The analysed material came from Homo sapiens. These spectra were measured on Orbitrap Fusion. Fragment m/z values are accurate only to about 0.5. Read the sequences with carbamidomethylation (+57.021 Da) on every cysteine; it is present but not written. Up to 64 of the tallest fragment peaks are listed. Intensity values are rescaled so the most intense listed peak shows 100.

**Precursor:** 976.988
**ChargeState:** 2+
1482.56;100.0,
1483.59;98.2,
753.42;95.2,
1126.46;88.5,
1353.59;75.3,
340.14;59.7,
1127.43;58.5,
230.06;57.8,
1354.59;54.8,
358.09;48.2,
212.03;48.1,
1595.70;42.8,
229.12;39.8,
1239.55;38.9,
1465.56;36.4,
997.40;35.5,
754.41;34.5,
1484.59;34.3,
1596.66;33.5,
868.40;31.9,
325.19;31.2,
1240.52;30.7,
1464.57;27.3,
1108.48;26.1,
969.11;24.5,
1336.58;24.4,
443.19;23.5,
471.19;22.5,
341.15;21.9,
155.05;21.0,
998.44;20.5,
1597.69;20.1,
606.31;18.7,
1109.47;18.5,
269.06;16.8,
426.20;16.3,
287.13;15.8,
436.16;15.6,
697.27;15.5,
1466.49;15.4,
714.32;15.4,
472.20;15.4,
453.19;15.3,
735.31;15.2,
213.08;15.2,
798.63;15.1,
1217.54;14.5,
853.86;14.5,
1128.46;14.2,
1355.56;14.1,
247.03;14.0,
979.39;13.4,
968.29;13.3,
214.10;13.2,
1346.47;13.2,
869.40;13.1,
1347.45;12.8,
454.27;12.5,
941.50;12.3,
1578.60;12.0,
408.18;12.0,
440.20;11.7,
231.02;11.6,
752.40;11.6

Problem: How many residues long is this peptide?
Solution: Peptide length = 17 residues.

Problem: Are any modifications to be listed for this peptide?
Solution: Yes. On the peptide: a heavy SILAC label on R13 and a heavy SILAC label on K17.

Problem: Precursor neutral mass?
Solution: The calculation (m/z − 1.00728) × 2 returns 1951.961 Da.

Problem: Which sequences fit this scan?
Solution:
1) AGTQIENIEEDFR[Label:13C(6)15N(4)]DGLK[Label:13C(6)15N(2)], probability 99%

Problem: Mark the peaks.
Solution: 155.05: y1 | 325.19: y3 | 440.20: y4 | 606.31: y5 | 753.42: y6 | 868.40: y7 | 997.40: y8 | 1126.46: y9 | 1239.55: y10 | 1353.59: y11 | 1482.56: y12 | 1595.70: y13 | 798.63: y13^2 | 941.50: y16^2 | 230.06: b3 | 358.09: b4 | 471.19: b5 | 714.32: b7 | 735.31: y6-H2O | 979.39: y8-H2O | 1108.48: y9-H2O | 1336.58: y11-NH3 | 1464.57: y12-H2O | 212.03: b3-H2O | 340.14: b4-H2O | 453.19: b5-H2O | 697.27: b7-NH3 | 443.19: a5 | 754.41: y6 13C | 869.40: y7 13C | 998.44: y8 13C | 1127.43: y9 13C | 1240.52: y10 13C | 1354.59: y11 13C | 1483.59: y12 13C | 1596.66: y13 13C

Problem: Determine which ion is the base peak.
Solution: Peak at m/z 1482.56, assigned y12: the last 12 residues (ENIEEDFRDGLK), charge 1+.

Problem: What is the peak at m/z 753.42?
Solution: m/z: 753.42 | Ion: y6 | Description: the last 6 residues (FRDGLK), charge 1+